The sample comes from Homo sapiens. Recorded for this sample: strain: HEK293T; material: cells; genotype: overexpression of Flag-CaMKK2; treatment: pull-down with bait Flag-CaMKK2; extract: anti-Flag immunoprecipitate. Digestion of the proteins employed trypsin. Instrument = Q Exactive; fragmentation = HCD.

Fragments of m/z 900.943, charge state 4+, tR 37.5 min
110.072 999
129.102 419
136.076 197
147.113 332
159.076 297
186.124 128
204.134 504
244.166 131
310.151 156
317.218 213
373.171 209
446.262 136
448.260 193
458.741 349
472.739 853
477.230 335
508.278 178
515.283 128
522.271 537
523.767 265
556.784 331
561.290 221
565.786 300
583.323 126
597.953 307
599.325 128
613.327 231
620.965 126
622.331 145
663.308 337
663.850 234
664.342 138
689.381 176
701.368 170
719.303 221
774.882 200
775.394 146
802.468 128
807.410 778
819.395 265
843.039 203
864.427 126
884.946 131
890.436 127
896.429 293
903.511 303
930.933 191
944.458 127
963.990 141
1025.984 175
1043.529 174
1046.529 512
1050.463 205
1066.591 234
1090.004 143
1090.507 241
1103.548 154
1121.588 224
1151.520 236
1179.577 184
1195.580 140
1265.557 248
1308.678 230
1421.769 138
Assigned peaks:
ion	m/z
y1 +K	147.113
y2 +G	204.134
y3 +I	317.218
y4 +E	446.262
y5 +D	561.290
y6 +K	689.381
y7 +L	802.468
y8 +T	903.511
y9 +Y	1066.591
y11 +NQ	1308.678
y12 +L	1421.769
b5	583.323
b7 +SH	807.410
b8 +H	944.458
b8++	472.739
b9 +V	1043.529
b9++	522.271
b10++ +S	565.786
b11++ +I	622.331
b13++ +TG	701.368
b14++ +M[Oxidation]	774.882
b16++ +QD	896.429
b16+++	597.953
b18++ +C[Carbamidomethyl]V	1025.984
b19++ +Q	1090.004
y1-H2O	129.102
y2-H2O	186.124
b10-H2O++	556.784
b11-H2O++	613.327
b12-H2O++	663.850
b12-NH3++	664.342
int(TG)	159.076
int(KDE)	373.171
H immonium	110.072
Y immonium	136.076
b19++ iso1	1090.507
Potential peptides:
- RPTVESHHVSITGM[Oxidation]QDC[Carbamidomethyl]VQLNQYTLKDEIGK isolated at M+1 - probable, 95%
PTMs: oxidation on M14 and carbamidomethylation on C17 | Monoisotopic mass: 3598.7508 Da | Matched intensity: 64%